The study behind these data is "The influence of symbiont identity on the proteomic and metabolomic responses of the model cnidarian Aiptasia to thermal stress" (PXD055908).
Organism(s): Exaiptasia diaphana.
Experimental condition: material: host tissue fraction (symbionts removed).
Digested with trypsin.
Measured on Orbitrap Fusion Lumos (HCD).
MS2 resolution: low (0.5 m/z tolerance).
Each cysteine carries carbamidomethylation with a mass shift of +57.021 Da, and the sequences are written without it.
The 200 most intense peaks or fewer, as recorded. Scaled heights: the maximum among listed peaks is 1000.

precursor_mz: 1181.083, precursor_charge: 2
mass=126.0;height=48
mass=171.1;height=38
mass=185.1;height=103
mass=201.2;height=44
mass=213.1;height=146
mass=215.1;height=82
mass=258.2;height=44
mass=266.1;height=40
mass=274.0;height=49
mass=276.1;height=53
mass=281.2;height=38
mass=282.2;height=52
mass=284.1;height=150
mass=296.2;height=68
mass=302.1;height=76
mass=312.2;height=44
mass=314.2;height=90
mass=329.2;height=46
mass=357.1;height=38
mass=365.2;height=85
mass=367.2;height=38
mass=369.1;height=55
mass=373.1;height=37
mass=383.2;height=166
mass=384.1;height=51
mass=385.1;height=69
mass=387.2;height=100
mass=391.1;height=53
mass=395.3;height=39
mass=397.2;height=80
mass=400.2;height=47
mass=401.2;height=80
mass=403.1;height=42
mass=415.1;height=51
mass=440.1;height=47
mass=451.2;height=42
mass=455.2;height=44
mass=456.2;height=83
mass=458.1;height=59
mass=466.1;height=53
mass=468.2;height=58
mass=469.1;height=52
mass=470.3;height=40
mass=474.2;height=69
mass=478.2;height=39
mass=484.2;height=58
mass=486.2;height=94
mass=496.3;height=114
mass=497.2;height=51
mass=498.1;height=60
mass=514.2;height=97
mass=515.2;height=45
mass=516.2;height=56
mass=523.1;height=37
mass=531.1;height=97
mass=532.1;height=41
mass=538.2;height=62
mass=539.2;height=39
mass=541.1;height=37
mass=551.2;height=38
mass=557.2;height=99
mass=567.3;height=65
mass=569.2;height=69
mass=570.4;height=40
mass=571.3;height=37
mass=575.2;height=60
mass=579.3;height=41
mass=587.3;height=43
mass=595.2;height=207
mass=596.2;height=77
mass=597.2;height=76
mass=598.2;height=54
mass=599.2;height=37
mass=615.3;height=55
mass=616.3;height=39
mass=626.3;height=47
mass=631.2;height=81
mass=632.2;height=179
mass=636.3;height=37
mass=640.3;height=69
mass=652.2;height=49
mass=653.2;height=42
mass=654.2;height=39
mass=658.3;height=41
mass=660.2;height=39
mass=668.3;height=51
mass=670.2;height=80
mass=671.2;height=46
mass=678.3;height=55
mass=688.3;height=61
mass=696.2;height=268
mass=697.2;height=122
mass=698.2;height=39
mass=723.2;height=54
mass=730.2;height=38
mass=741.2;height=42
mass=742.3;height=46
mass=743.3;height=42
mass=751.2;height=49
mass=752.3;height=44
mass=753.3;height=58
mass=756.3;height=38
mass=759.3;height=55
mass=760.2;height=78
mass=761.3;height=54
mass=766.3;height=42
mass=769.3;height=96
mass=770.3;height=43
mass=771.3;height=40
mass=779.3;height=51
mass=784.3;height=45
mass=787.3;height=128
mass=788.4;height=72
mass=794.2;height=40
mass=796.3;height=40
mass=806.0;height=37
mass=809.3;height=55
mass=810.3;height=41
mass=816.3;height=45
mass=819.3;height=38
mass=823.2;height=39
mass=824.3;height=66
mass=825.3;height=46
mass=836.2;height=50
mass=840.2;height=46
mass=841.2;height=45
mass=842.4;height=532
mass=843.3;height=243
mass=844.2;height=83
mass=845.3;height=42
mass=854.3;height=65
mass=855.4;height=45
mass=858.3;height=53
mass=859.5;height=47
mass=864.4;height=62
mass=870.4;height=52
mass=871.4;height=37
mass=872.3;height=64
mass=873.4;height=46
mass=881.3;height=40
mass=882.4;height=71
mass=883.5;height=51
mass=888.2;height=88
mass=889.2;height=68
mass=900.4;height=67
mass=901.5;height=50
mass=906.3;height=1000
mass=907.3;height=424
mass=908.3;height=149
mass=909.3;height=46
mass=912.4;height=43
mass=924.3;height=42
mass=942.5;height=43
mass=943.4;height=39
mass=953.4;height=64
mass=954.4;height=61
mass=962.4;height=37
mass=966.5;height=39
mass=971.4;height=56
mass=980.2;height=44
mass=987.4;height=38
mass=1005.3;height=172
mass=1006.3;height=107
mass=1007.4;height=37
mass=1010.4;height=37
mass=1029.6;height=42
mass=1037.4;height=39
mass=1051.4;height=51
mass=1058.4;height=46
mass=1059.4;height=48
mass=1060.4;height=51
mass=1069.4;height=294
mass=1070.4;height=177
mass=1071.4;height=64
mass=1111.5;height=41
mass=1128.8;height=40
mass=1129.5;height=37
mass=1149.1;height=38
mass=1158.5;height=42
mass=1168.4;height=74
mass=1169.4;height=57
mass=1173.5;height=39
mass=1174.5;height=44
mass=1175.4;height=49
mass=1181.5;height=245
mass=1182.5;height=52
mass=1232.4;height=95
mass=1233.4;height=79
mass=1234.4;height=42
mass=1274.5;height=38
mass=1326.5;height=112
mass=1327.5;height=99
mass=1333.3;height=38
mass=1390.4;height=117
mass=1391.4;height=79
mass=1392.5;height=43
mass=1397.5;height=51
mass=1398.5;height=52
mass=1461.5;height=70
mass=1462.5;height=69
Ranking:
* VLTSLTGDLAGTYYPLTGM[+15.9949]DEK (confident)
Modifications: oxidation on M19
Formula: C104H165N23O37S
Explained intensity: 35%
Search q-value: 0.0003
Order not shown by the fragments: V1-L2, G7-D8, G11-T12, E21-K22
Fragment annotation:
| m/z | ion |
|---|---|
| 185.1 | a2 |
| 213.1 | b2 |
| 276.1 | y2 |
| 314.2 | b3 |
| 383.2 | b4-H2O |
| 384.1 | b4-H2O 13C |
| 391.1 | y3 |
| 401.2 | b4 |
| 486.2 | a5 |
| 496.3 | b5-H2O |
| 497.2 | b5-H2O 13C |
| 514.2 | b5 |
| 538.2 | y4 |
| 587.3 | a6 |
| 595.2 | y5 |
| 596.2 | y5 13C |
| 615.3 | b6 |
| 696.2 | y6 |
| 697.2 | y6 13C |
| 759.3 | a8 |
| 769.3 | b8-H2O |
| 770.3 | b8-H2O 13C |
| 787.3 | b8 |
| 788.4 | b8 13C |
| 809.3 | y7 |
| 882.4 | b9-H2O |
| 883.5 | b9-H2O 13C |
| 888.2 | y8-H2O |
| 900.4 | b9 |
| 901.5 | b9 13C |
| 906.3 | y8 |
| 907.3 | y8 13C |
| 953.4 | b10-H2O |
| 971.4 | b10 |
| 1051.4 | y9-H2O |
| 1069.4 | y9 |
| 1070.4 | y9 13C |
| 1111.5 | b12-H2O |
| 1232.4 | y10 |
| 1233.4 | y10 13C |
| 1390.4 | y12 |
| 1391.4 | y12 13C |